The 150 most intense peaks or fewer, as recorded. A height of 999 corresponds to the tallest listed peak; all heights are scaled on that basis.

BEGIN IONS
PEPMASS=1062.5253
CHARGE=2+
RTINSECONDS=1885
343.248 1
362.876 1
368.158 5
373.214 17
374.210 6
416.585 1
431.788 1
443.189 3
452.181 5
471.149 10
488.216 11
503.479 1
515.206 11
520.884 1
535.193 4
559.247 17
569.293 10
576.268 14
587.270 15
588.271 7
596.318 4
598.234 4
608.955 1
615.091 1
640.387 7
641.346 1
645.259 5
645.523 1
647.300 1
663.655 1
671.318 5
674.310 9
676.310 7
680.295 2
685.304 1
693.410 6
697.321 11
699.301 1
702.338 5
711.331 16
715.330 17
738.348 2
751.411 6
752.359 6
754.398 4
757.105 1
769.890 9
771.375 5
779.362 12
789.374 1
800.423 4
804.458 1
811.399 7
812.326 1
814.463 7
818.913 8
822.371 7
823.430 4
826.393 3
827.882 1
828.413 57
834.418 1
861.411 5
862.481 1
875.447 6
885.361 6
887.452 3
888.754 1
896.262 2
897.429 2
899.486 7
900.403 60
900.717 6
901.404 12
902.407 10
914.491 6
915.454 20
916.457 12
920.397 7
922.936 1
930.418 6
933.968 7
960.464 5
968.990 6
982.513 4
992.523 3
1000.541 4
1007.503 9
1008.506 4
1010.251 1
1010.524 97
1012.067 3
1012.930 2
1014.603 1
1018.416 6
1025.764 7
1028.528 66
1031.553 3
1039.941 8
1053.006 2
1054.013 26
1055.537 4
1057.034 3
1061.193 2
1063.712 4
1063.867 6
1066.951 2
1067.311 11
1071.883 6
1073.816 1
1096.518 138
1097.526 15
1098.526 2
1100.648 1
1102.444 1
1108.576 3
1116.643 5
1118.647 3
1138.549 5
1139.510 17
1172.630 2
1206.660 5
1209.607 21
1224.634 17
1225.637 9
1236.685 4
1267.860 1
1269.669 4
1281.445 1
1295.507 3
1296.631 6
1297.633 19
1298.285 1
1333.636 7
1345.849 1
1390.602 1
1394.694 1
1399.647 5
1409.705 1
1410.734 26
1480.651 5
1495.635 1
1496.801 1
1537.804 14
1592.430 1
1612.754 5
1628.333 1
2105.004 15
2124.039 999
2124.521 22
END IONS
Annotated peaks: y_3 +TPR 373.214, y_6 +DAD 674.310, y_8 +PE 900.403, y_10 +PV 1096.518, y_11 +I 1209.607, y_12 +S 1296.631, y_13 +I 1409.705, y_14 +Q 1537.804, y_15^2 +V 818.913, b_5 488.216, b_6 +V 587.270, b_7 +Q 715.330, b_8 +I 828.413, b_9 +S 915.454, b_10 +I 1028.528, b_12 +PV 1224.634, b_7-18 697.321, b_8-17 811.399, b_9-18 897.429, b_10-18 1010.524, b_12-18 1206.660, a_8 800.423, a_9 887.452, precursor-17^2 1054.013, precursor 2124.039, b_6+i 588.271, y_8+i 901.404, y_8+2i 902.407, b_9+i 916.457, y_10+i 1097.526, y_10+2i 1098.526, b_12+i 1225.637
Ranking:
- STANNVQISIPVPEDADTPR	probable, 90%
Molecular formula: C89H146N26O34
Bonds covered: 9 of 19
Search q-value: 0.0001
Protein's organism: Periconia digitata
Precursor neutral mass: 2123.036 Da

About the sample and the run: Sampled organism(s): Periconia digitata. The sample: strain: Y3 (CNCM I-4278); material: mycelium. The protease used was trypsin. Acquired on timsTOF Pro.